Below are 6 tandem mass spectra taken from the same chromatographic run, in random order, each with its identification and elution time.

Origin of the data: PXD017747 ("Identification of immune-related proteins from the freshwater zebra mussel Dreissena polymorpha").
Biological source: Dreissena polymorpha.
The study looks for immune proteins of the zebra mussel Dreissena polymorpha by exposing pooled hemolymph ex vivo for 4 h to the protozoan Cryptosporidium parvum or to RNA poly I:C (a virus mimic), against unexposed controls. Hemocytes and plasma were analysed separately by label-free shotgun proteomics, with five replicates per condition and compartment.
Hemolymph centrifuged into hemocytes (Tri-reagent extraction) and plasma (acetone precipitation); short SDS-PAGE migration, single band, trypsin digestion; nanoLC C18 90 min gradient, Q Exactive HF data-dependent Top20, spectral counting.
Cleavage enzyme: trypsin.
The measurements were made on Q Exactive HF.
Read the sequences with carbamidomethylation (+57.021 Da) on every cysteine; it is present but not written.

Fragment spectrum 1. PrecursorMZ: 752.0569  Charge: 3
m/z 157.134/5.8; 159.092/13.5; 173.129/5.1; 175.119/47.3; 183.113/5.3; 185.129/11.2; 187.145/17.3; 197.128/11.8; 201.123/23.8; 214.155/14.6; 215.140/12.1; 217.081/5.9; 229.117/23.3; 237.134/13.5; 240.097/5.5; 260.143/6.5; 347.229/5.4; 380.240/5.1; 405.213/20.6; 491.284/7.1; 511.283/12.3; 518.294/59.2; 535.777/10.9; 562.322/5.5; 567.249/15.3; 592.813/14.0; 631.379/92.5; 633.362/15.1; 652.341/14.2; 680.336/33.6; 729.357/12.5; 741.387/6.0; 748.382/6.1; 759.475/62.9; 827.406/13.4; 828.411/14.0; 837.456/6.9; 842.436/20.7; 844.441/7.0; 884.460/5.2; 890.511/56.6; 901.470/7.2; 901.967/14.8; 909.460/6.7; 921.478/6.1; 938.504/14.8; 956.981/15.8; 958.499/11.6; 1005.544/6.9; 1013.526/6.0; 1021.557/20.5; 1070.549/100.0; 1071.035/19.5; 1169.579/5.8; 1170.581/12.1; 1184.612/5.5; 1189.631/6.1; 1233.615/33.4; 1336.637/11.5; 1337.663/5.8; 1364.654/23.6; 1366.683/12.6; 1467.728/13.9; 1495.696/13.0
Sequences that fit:
  LDLAGRDLTDYMMKILTER (0.99)
Ion assignments:
m/z 157.134/5.8 = int. LA-CO; 159.092/13.5 = ?; 173.129/5.1 = ?; 175.119/47.3 = y1+; 183.113/5.3 = ?; 185.129/11.2 = int. LA; 187.145/17.3 = int. LT-CO; 197.128/11.8 = int. LT-H2O; 201.123/23.8 = a2+; 214.155/14.6 = ?; 215.140/12.1 = int. LT; 217.081/5.9 = int. TD; 229.117/23.3 = b2+; 237.134/13.5 = ?; 240.097/5.5 = ?; 260.143/6.5 = int. MK; 347.229/5.4 = ?; 380.240/5.1 = y6++; 405.213/20.6 = y3+; 491.284/7.1 = ?; 511.283/12.3 = y8++; 518.294/59.2 = y4+; 535.777/10.9 = b10++; 562.322/5.5 = ?; 567.249/15.3 = ?; 592.813/14.0 = y9++; 631.379/92.5 = y5+; 633.362/15.1 = ?; 652.341/14.2 = ?; 680.336/33.6 = ?; 729.357/12.5 = ?; 741.387/6.0 = b7+; 748.382/6.1 = y12-H2O++; 759.475/62.9 = y6+; 827.406/13.4 = ?; 828.411/14.0 = ?; 837.456/6.9 = b8-NH3+; 842.436/20.7 = ?; 844.441/7.0 = ?; 884.460/5.2 = ?; 890.511/56.6 = y7+; 901.470/7.2 = ?; 901.967/14.8 = ?; 909.460/6.7 = ?; 921.478/6.1 = y15++; 938.504/14.8 = b9-NH3+; 956.981/15.8 = y16++; 958.499/11.6 = ?; 1005.544/6.9 = ?; 1013.526/6.0 = y17++; 1021.557/20.5 = y8+; 1070.549/100.0 = b10+; 1071.035/19.5 = y18++; 1169.579/5.8 = ?; 1170.581/12.1 = ?; 1184.612/5.5 = y9+; 1189.631/6.1 = ?; 1233.615/33.4 = b11+; 1336.637/11.5 = ?; 1337.663/5.8 = ?; 1364.654/23.6 = b12+; 1366.683/12.6 = ?; 1467.728/13.9 = ?; 1495.696/13.0 = b13+
Recorded at 83.6 min

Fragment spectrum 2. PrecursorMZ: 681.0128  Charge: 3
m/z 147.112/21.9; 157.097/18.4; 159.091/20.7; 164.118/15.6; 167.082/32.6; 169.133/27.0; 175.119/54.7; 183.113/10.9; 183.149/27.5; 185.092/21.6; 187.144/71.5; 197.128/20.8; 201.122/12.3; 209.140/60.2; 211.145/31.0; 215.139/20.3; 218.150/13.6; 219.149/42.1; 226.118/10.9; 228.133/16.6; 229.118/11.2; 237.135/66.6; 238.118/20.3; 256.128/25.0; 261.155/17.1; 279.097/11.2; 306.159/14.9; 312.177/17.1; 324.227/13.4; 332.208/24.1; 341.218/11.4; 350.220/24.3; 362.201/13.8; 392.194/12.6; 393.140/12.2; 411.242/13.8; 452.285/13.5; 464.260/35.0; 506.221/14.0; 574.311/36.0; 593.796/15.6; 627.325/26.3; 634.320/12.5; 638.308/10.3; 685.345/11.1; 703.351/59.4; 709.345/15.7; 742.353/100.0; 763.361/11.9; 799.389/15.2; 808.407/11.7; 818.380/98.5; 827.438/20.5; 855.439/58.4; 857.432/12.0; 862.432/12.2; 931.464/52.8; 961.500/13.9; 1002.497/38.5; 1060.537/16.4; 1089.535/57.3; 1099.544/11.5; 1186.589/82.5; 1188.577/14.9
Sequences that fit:
  HVINYDLPSAIDEYVHR (0.99)
Ion assignments:
m/z 147.112/21.9 = ?; 157.097/18.4 = int. PS-CO; 159.091/20.7 = ?; 164.118/15.6 = ?; 167.082/32.6 = int. PS-H2O; 169.133/27.0 = ?; 175.119/54.7 = y1+; 183.113/10.9 = ?; 183.149/27.5 = int. LP-CO; 185.092/21.6 = int. PS; 187.144/71.5 = ?; 197.128/20.8 = ?; 201.122/12.3 = int. DL-CO; 209.140/60.2 = a2+; 211.145/31.0 = int. LP; 215.139/20.3 = ?; 218.150/13.6 = ?; 219.149/42.1 = ?; 226.118/10.9 = ?; 228.133/16.6 = int. IN; 229.118/11.2 = int. DL; 237.135/66.6 = b2+; 238.118/20.3 = int. PSA-H2O; 256.128/25.0 = int. PSA; 261.155/17.1 = ?; 279.097/11.2 = int. YD; 306.159/14.9 = ?; 312.177/17.1 = y2+; 324.227/13.4 = ?; 332.208/24.1 = b3-H2O+; 341.218/11.4 = ?; 350.220/24.3 = b3+; 362.201/13.8 = ?; 392.194/12.6 = ?; 393.140/12.2 = int. NYD; 411.242/13.8 = y3+; 452.285/13.5 = ?; 464.260/35.0 = b4+; 506.221/14.0 = int. INYD; 574.311/36.0 = y4+; 593.796/15.6 = y10++; 627.325/26.3 = b5+; 634.320/12.5 = ?; 638.308/10.3 = ?; 685.345/11.1 = y5-H2O+; 703.351/59.4 = y5+; 709.345/15.7 = ?; 742.353/100.0 = b6+; 763.361/11.9 = ?; 799.389/15.2 = ?; 808.407/11.7 = ?; 818.380/98.5 = y6+; 827.438/20.5 = a7+; 855.439/58.4 = b7+; 857.432/12.0 = ?; 862.432/12.2 = ?; 931.464/52.8 = y7+; 961.500/13.9 = ?; 1002.497/38.5 = y8+; 1060.537/16.4 = ?; 1089.535/57.3 = y9+; 1099.544/11.5 = ?; 1186.589/82.5 = y10+; 1188.577/14.9 = ?
Recorded at 65.0 min

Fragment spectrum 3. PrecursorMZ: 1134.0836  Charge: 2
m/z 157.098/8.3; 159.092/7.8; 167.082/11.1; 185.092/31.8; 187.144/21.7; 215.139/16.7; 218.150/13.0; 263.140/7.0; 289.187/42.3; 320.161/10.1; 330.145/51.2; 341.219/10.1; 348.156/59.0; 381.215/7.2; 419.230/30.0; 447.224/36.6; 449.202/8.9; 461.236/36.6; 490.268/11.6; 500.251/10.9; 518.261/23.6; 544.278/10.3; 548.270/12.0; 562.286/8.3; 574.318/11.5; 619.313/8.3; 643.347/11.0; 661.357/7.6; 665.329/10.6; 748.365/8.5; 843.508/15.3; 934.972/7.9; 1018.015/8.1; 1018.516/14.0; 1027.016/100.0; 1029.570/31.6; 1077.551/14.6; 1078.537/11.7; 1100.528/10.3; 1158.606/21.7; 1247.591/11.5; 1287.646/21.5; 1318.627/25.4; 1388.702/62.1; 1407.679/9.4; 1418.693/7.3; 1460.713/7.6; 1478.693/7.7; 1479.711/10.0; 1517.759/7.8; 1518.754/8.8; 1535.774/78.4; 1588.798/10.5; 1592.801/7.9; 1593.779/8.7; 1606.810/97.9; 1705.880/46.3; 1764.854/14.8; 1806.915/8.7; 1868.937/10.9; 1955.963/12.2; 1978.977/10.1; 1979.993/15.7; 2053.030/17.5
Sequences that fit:
  ITPSYVAFTEEGERLIGDAAK (0.99)
Ion assignments:
m/z 157.098/8.3 = int. PS-CO; 159.092/7.8 = ?; 167.082/11.1 = int. PS-H2O; 185.092/31.8 = int. PS; 187.144/21.7 = a2+; 215.139/16.7 = b2+; 218.150/13.0 = y2+; 263.140/7.0 = int. YV; 289.187/42.3 = y3+; 320.161/10.1 = int. AFT; 330.145/51.2 = int. PSY-H2O; 341.219/10.1 = ?; 348.156/59.0 = int. PSY; 381.215/7.2 = b4-H2O+; 419.230/30.0 = int. VAFT; 447.224/36.6 = int. PSYV; 449.202/8.9 = int. TPSY; 461.236/36.6 = y5+; 490.268/11.6 = ?; 500.251/10.9 = ?; 518.261/23.6 = int. PSYVA; 544.278/10.3 = b5-H2O+; 548.270/12.0 = ?; 562.286/8.3 = b5+; 574.318/11.5 = y6+; 619.313/8.3 = ?; 643.347/11.0 = b6-H2O+; 661.357/7.6 = b6+; 665.329/10.6 = int. PSYVAF; 748.365/8.5 = ?; 843.508/15.3 = y8+; 934.972/7.9 = y17++; 1018.015/8.1 = y19-H2O++; 1018.516/14.0 = y19-H2O++ M+1; 1027.016/100.0 = y19++; 1029.570/31.6 = y10+; 1077.551/14.6 = y20++; 1078.537/11.7 = ?; 1100.528/10.3 = ?; 1158.606/21.7 = y11+; 1247.591/11.5 = ?; 1287.646/21.5 = y12+; 1318.627/25.4 = ?; 1388.702/62.1 = y13+; 1407.679/9.4 = ?; 1418.693/7.3 = ?; 1460.713/7.6 = ?; 1478.693/7.7 = ?; 1479.711/10.0 = ?; 1517.759/7.8 = y14-H2O+; 1518.754/8.8 = y14-NH3+; 1535.774/78.4 = y14+; 1588.798/10.5 = y15-H2O+; 1592.801/7.9 = ?; 1593.779/8.7 = ?; 1606.810/97.9 = y15+; 1705.880/46.3 = y16+; 1764.854/14.8 = ?; 1806.915/8.7 = b16+; 1868.937/10.9 = y17+; 1955.963/12.2 = y18+; 1978.977/10.1 = b18+; 1979.993/15.7 = b18+ M+1; 2053.030/17.5 = y19+
Recorded at 77.3 min

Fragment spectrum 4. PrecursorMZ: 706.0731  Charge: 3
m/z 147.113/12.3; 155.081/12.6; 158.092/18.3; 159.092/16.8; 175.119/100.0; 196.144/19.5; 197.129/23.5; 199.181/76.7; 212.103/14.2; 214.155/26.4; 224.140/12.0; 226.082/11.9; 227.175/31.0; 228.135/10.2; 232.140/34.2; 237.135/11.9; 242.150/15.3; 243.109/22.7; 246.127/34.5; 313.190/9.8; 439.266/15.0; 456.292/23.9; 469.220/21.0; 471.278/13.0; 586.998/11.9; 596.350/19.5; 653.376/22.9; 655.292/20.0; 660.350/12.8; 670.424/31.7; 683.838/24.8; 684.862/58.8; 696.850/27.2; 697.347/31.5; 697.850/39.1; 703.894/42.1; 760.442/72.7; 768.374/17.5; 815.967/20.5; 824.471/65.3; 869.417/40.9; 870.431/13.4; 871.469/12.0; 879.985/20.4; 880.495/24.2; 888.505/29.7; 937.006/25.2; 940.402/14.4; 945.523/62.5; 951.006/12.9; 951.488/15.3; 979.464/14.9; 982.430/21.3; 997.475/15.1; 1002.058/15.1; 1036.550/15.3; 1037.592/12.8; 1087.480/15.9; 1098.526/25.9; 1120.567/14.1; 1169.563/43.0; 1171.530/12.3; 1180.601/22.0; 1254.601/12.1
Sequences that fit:
  ILNQQLTNHIRDTLPALR (0.99)
Ion assignments:
m/z 147.113/12.3 = ?; 155.081/12.6 = ?; 158.092/18.3 = y1-NH3+; 159.092/16.8 = ?; 175.119/100.0 = y1+; 196.144/19.5 = ?; 197.129/23.5 = ?; 199.181/76.7 = a2+; 212.103/14.2 = ?; 214.155/26.4 = int. QL-CO; 224.140/12.0 = ?; 226.082/11.9 = ?; 227.175/31.0 = b2+; 228.135/10.2 = int. LN; 232.140/34.2 = ?; 237.135/11.9 = ?; 242.150/15.3 = int. QL; 243.109/22.7 = int. NQ; 246.127/34.5 = ?; 313.190/9.8 = ?; 439.266/15.0 = y4-NH3+; 456.292/23.9 = y4+; 469.220/21.0 = ?; 471.278/13.0 = y8++; 586.998/11.9 = ?; 596.350/19.5 = y10++; 653.376/22.9 = y11++; 655.292/20.0 = ?; 660.350/12.8 = ?; 670.424/31.7 = y6+; 683.838/24.8 = ?; 684.862/58.8 = ?; 696.850/27.2 = ?; 697.347/31.5 = ?; 697.850/39.1 = ?; 703.894/42.1 = y12++; 760.442/72.7 = y13++; 768.374/17.5 = ?; 815.967/20.5 = y14-NH3++; 824.471/65.3 = y14++; 869.417/40.9 = ?; 870.431/13.4 = ?; 871.469/12.0 = ?; 879.985/20.4 = y15-NH3++; 880.495/24.2 = ?; 888.505/29.7 = y15++; 937.006/25.2 = y16-NH3++; 940.402/14.4 = ?; 945.523/62.5 = y16++; 951.006/12.9 = ?; 951.488/15.3 = ?; 979.464/14.9 = ?; 982.430/21.3 = ?; 997.475/15.1 = ?; 1002.058/15.1 = y17++; 1036.550/15.3 = ?; 1037.592/12.8 = y9-NH3+; 1087.480/15.9 = ?; 1098.526/25.9 = ?; 1120.567/14.1 = ?; 1169.563/43.0 = ?; 1171.530/12.3 = ?; 1180.601/22.0 = ?; 1254.601/12.1 = ?
Recorded at 60.2 min

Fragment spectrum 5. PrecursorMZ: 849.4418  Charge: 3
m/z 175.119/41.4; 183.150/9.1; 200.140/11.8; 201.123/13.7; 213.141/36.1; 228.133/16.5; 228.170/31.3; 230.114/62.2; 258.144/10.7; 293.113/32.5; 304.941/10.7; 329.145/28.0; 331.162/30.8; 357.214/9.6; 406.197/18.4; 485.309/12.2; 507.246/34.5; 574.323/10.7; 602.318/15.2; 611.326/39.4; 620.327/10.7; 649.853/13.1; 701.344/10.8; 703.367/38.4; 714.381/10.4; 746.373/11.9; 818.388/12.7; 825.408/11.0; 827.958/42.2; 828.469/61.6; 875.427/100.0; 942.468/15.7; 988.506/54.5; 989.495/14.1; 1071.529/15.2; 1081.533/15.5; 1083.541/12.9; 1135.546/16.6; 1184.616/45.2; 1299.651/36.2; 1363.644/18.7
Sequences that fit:
  SAVKVNDVEIKDIM[Oxidation]IGDEASQLR (0.99)
Ion assignments:
m/z 175.119/41.4 = y1+; 183.150/9.1 = ?; 200.140/11.8 = ?; 201.123/13.7 = ?; 213.141/36.1 = ?; 228.133/16.5 = ?; 228.170/31.3 = ?; 230.114/62.2 = ?; 258.144/10.7 = b3+; 293.113/32.5 = ?; 304.941/10.7 = ?; 329.145/28.0 = int. VND; 331.162/30.8 = ?; 357.214/9.6 = int. IKD; 406.197/18.4 = ?; 485.309/12.2 = b5+; 507.246/34.5 = ?; 574.323/10.7 = y5+; 602.318/15.2 = ?; 611.326/39.4 = ?; 620.327/10.7 = ?; 649.853/13.1 = b12++; 701.344/10.8 = ?; 703.367/38.4 = y6+; 714.381/10.4 = b7+; 746.373/11.9 = y13++; 818.388/12.7 = y7+; 825.408/11.0 = ?; 827.958/42.2 = ?; 828.469/61.6 = ?; 875.427/100.0 = y8+; 942.468/15.7 = ?; 988.506/54.5 = y9+; 989.495/14.1 = ?; 1071.529/15.2 = ?; 1081.533/15.5 = ?; 1083.541/12.9 = ?; 1135.546/16.6 = y10+; 1184.616/45.2 = ?; 1299.651/36.2 = y12-CH4SO+; 1363.644/18.7 = y12+
Recorded at 58.3 min

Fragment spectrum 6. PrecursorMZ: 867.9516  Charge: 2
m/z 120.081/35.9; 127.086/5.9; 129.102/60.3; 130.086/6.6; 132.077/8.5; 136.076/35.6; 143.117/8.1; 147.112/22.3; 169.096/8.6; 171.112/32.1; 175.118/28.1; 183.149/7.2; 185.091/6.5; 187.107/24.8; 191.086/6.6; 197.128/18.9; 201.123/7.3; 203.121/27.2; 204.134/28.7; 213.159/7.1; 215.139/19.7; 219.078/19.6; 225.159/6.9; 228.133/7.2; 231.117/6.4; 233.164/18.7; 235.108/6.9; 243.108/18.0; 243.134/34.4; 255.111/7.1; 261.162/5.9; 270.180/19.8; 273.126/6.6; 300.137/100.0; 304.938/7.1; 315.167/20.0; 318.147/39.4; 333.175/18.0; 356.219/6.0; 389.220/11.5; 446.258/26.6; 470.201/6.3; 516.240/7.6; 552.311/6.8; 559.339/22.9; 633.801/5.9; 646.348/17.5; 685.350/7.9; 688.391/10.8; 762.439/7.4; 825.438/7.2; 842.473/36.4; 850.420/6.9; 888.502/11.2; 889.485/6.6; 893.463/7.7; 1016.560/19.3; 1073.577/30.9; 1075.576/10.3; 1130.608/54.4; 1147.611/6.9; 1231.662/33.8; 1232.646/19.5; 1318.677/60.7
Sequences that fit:
  VSMVSTGGGASLELLEGK (0.99)
Ion assignments:
m/z 120.081/35.9 = ?; 127.086/5.9 = ?; 129.102/60.3 = y1-H2O+; 130.086/6.6 = y1-NH3+; 132.077/8.5 = ?; 136.076/35.6 = ?; 143.117/8.1 = ?; 147.112/22.3 = y1+; 169.096/8.6 = b2-H2O+; 171.112/32.1 = ?; 175.118/28.1 = ?; 183.149/7.2 = ?; 185.091/6.5 = ?; 187.107/24.8 = b2+; 191.086/6.6 = int. SM-CO; 197.128/18.9 = ?; 201.123/7.3 = int. SL; 203.121/27.2 = int. MV-CO; 204.134/28.7 = y2+; 213.159/7.1 = ?; 215.139/19.7 = int. LE-CO; 219.078/19.6 = int. SM; 225.159/6.9 = ?; 228.133/7.2 = ?; 231.117/6.4 = int. MV; 233.164/18.7 = ?; 235.108/6.9 = ?; 243.108/18.0 = int. GGGA; 243.134/34.4 = int. LE; 255.111/7.1 = ?; 261.162/5.9 = ?; 270.180/19.8 = ?; 273.126/6.6 = ?; 300.137/100.0 = b3-H2O+; 304.938/7.1 = ?; 315.167/20.0 = y3-H2O+; 318.147/39.4 = b3+; 333.175/18.0 = y3+; 356.219/6.0 = int. LEL; 389.220/11.5 = ?; 446.258/26.6 = y4+; 470.201/6.3 = ?; 516.240/7.6 = ?; 552.311/6.8 = ?; 559.339/22.9 = y5+; 633.801/5.9 = ?; 646.348/17.5 = ?; 685.350/7.9 = ?; 688.391/10.8 = y6+; 762.439/7.4 = ?; 825.438/7.2 = ?; 842.473/36.4 = ?; 850.420/6.9 = ?; 888.502/11.2 = y8+; 889.485/6.6 = ?; 893.463/7.7 = ?; 1016.560/19.3 = y10+; 1073.577/30.9 = y11+; 1075.576/10.3 = ?; 1130.608/54.4 = y12+; 1147.611/6.9 = ?; 1231.662/33.8 = y13+; 1232.646/19.5 = ?; 1318.677/60.7 = y14+
Recorded at 70.2 min